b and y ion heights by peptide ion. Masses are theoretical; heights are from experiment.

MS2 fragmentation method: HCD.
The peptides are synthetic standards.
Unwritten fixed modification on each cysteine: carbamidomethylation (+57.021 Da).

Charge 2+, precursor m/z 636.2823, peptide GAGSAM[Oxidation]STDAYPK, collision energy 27
129.066,11 [b2];
147.113,9 [y1];
186.087,9 [b3];
244.166,100 [y2];
273.119,17 [b4];
344.156,13 [b5];
407.229,20 [y3];
464.708,17 [y8^2];
478.266,18 [y4];
491.192,7 [b6];
500.226,17 [y9^2];
543.742,13 [y10^2];
572.253,28 [y11^2];
593.293,10 [y5];
607.772,9 [y12^2];
694.341,20 [y6];
781.373,74 [y7];
794.299,4 [b9];
865.336,5 [b10];
928.408,62 [y8];
999.445,42 [y9];
1028.399,14 [b11];
1086.477,7 [y10];
1125.452,5 [b12];
1143.499,15 [y11]

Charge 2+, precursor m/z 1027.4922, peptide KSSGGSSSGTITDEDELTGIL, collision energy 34
132.102,9 [y1];
216.134,8 [b2];
245.186,28 [y2];
302.207,4 [y3];
303.166,7 [b3];
360.188,5 [b4];
403.255,12 [y4];
417.209,8 [b5];
418.691,3 [b10^2];
475.233,7 [b11^2];
504.241,20 [b6];
516.339,2 [y5];
525.757,17 [b12^2];
583.270,16 [b13^2];
591.273,21 [b7];
647.792,14 [b14^2];
678.305,24 [b8];
705.305,36 [b15^2];
735.327,17 [b9];
769.826,28 [b16^2];
826.368,7 [b17^2];
836.374,54 [b10];
876.892,10 [b18^2];
905.403,16 [b19^2];
949.458,100 [b11];
1050.506,37 [b12];
1165.533,28 [b13];
1294.576,16 [b14];
1409.603,13 [b15];
1538.645,9 [b16]

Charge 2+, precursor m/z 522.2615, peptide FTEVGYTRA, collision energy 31
249.123,17 [b2];
347.204,9 [y3];
378.166,9 [b3];
510.267,13 [y4];
567.289,100 [y5];
666.357,57 [y6];
795.400,95 [y7];
896.447,28 [y8]

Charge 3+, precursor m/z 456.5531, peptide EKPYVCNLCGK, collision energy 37
147.113,16 [y1];
204.134,48 [y2];
258.145,18 [b2];
364.165,100 [y3];
477.249,34 [y4];
518.261,16 [b4];
591.292,27 [y5];
617.329,4 [b5];
751.323,24 [y6];
850.391,5 [y7]

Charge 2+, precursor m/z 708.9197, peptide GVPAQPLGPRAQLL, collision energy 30
132.102,4 [y1];
157.097,2 [b2];
245.186,5 [y2];
254.150,3 [b3];
325.187,3 [b4];
453.246,5 [b5];
482.801,5 [y9^2];
546.830,3 [y10^2];
630.875,38 [y12^2];
697.436,5 [y6];
754.457,12 [y7];
867.541,4 [y8];
964.594,100 [y9];
1092.652,7 [y10];
1163.690,5 [y11];
1260.742,8 [y12]

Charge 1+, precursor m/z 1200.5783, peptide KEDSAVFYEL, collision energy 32
258.145,20 [b2];
261.145,2 [y2];
373.172,49 [b3];
460.204,12 [b4];
531.241,48 [b5];
571.276,4 [y4];
630.309,100 [b6];
777.378,67 [b7];
940.441,48 [b8];
1069.484,35 [b9]

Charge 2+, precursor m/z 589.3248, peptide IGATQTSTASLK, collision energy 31
147.113,12 [y1];
171.113,57 [b2];
242.150,27 [b3];
260.197,6 [y2];
343.198,12 [b4];
347.229,14 [y3];
418.266,6 [y4];
468.753,13 [y9^2];
504.272,2 [y10^2];
519.314,12 [y5];
572.304,2 [b6];
606.346,38 [y6];
707.393,100 [y7];
835.452,63 [y8];
936.500,57 [y9];
1007.537,24 [y10];
1064.558,75 [y11]

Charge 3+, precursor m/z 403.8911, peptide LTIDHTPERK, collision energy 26
215.139,15 [b2];
265.158,3 [y4^2];
303.214,3 [y2];
315.682,2 [y5^2];
341.182,1 [b6^2];
384.212,22 [y6^2];
441.725,23 [y7^2];
498.267,56 [y8^2];
529.309,33 [y4];
532.280,1 [b9^2];
548.791,100 [y9^2];
630.357,14 [y5];
767.416,4 [y6];
882.443,7 [y7]